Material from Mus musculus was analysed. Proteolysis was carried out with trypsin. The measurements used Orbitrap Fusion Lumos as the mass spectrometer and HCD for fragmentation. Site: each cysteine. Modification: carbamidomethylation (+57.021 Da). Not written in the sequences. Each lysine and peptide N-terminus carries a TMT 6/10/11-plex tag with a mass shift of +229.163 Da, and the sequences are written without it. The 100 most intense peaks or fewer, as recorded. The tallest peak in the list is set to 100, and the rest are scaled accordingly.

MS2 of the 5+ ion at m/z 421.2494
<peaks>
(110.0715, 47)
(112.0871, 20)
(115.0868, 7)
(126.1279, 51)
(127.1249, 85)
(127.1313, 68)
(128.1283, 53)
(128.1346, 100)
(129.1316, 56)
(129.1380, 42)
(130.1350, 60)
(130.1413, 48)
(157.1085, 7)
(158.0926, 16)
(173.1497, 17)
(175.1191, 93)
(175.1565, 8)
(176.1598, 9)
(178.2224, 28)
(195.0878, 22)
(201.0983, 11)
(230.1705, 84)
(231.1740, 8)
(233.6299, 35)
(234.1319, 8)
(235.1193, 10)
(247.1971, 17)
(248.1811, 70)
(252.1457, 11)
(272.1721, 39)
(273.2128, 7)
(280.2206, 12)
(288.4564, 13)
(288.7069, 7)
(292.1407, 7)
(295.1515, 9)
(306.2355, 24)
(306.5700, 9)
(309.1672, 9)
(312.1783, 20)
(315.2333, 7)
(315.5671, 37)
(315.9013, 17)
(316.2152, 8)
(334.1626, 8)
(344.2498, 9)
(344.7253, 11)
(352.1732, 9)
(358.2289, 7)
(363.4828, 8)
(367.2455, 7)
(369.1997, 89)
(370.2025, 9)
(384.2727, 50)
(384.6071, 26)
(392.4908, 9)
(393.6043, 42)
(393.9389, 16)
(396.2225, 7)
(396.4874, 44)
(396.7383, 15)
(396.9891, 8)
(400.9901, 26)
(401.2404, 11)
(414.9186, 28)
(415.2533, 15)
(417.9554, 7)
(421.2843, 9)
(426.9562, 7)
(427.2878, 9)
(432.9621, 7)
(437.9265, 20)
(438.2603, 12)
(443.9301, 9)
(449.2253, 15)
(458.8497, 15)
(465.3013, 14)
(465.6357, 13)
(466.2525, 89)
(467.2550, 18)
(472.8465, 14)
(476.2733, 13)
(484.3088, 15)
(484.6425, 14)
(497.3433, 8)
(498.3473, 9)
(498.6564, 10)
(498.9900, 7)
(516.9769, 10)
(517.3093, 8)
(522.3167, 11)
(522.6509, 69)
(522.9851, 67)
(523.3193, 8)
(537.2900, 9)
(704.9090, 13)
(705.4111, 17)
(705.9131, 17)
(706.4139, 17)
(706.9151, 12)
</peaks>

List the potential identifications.
KKPHTNGDAPGHR
Confidence in the match: 99%
Alternative assignments: none close

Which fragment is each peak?
110.0715 immonium H, 112.0871 immonium R-NH3, 126.1279 reporter, 127.1249 reporter, 127.1313 reporter, 128.1283 reporter, 128.1346 reporter, 129.1316 reporter, 129.1380 reporter, 130.1350 reporter, 130.1413 reporter, 157.1085 y1-H2O, 158.0926 y1-NH3, 175.1191 y1, 230.1705 cleaved tag, 231.1740 cleaved tag M+1, 233.6299 y4^2, 234.1319 y4^2 M+1, 292.1407 int. PGH, 295.1515 y2-NH3, 312.1783 y2, 315.5671 b2^3, 315.9013 b2^3 M+1, 352.1732 y3-NH3, 369.1997 y3, 370.2025 y3 M+1, 393.6043 b4^3, 393.9389 b4^3 M+1, 427.2878 b5^3, 449.2253 y4-NH3, 465.3013 b6^3, 465.6357 b6^3 M+1, 466.2525 y4, 467.2550 y4 M+1, 472.8465 b2^2, 484.3088 b7^3, 484.6425 b7^3 M+1, 522.6509 b8^3, 522.9851 b8^3 M+1, 523.3193 b8^3 M+2, 537.2900 y5

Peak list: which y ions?
y1, y2, y3, y4 and y5.

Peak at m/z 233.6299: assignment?
That peak, m/z 233.6299, is y4^2: the last 4 residues (PGHR), charge 2+.

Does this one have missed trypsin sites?
1: after K1.

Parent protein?
TBC1 domain family member 15 (Tbc1d15, Q9CXF4), residues 108 to 120.